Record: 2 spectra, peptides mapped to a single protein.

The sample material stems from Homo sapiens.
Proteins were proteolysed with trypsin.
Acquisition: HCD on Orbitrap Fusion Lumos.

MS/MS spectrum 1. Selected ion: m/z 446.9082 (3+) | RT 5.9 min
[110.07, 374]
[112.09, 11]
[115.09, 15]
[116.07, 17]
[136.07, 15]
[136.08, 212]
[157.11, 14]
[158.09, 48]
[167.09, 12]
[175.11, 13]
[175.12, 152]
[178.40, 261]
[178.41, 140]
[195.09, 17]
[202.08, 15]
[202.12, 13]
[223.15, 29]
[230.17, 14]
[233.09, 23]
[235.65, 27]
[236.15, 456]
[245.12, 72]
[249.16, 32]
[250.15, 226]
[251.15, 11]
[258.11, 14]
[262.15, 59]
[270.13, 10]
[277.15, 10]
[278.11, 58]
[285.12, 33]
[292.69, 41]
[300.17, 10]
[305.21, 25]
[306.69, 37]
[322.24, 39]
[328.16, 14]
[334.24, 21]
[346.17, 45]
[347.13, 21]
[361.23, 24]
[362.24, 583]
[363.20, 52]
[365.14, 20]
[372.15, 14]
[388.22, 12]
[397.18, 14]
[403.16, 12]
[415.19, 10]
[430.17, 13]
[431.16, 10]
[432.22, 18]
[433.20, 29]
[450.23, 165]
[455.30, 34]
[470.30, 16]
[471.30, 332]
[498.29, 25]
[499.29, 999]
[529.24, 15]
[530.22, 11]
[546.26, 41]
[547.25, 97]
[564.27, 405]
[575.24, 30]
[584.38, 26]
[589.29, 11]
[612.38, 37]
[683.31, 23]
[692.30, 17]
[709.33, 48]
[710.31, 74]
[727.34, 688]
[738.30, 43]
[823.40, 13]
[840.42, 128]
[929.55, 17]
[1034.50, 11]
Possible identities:
1) [TMTpro]-GHIYNSTSR (high, 99%)
Marked peaks:
immonium H 110.07
immonium R-NH3 112.09
immonium Y 136.08
y1-H2O 157.11
y1-NH3 158.09
y1 175.12
internal NS 202.08
internal HI-CO 223.15
y2-NH3 245.12
internal IY-CO 249.16
b2²⁺ 250.15
internal HI 251.15
y2 262.15
internal IY 277.15
internal YN 278.11
whole tag 305.21
b3²⁺ 306.69
a1 334.24
y3-NH3 346.17
internal YNS-H2O 347.13
b1 362.24
y3 363.20
internal YNS 365.14
b4²⁺ 388.22
y4-H2O 432.22
y4-NH3 433.20
y4 450.23
a2 471.30
b2 499.29
y5-H2O 546.26
y5-NH3 547.25
y5 564.27
a3 584.38
b3 612.38
y6-H2O 709.33
y6-NH3 710.31
y6 727.34
y7-NH3 823.40
y7 840.42

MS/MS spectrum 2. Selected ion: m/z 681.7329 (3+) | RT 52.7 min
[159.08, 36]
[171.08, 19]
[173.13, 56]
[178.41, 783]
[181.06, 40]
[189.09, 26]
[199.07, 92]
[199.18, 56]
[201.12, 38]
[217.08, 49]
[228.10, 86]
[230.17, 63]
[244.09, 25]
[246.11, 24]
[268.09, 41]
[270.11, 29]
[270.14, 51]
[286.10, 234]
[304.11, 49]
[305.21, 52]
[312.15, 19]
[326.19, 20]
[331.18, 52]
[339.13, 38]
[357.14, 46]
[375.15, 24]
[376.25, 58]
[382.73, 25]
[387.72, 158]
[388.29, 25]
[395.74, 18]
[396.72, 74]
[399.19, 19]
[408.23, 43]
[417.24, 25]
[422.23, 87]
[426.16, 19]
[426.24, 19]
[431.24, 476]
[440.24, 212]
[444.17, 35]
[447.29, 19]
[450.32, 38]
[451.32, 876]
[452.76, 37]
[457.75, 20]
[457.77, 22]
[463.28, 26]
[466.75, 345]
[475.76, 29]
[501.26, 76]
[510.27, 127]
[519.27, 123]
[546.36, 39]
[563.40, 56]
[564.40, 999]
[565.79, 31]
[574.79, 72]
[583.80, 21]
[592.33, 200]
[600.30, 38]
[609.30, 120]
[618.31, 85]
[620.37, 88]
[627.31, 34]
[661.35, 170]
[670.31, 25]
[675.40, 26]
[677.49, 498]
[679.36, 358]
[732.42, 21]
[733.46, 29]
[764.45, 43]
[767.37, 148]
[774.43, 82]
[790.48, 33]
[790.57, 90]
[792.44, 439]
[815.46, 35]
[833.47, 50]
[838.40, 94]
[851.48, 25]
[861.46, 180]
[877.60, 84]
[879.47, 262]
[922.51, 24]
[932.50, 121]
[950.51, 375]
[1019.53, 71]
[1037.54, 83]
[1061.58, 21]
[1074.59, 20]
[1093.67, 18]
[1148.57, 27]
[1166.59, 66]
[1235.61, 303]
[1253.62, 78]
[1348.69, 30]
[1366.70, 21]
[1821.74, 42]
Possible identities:
1) [TMTpro]-GTESLSASESLILK[TMTpro] (high, 99%)
Marked peaks:
internal SA 159.08
internal SL-CO 173.13
internal ES-CO 189.09
internal ES-H2O 199.07
internal SL 201.12
internal ES 217.08
internal SAS-H2O 228.10
internal SAS 246.11
internal SES-H2O 286.10
internal SES 304.11
whole tag 305.21
internal SASE 375.15
y1 451.32
b2 463.28
y2 564.40
b3 592.33
b4-H2O 661.35
y3 677.49
b4 679.36
a5 764.45
b5-H2O 774.43
y4 790.57
b5 792.44
a6 851.48
b6-H2O 861.46
y5 877.60
b6 879.47
a7 922.51
b7-H2O 932.50
b7 950.51
b8-H2O 1019.53
b8 1037.54
y7 1093.67
b9-H2O 1148.57
b9 1166.59
b10-H2O 1235.61
b10 1253.62
b11-H2O 1348.69
b11 1366.70

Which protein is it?
E3 ubiquitin-protein ligase MYCBP2 (MYCBP2, O75592).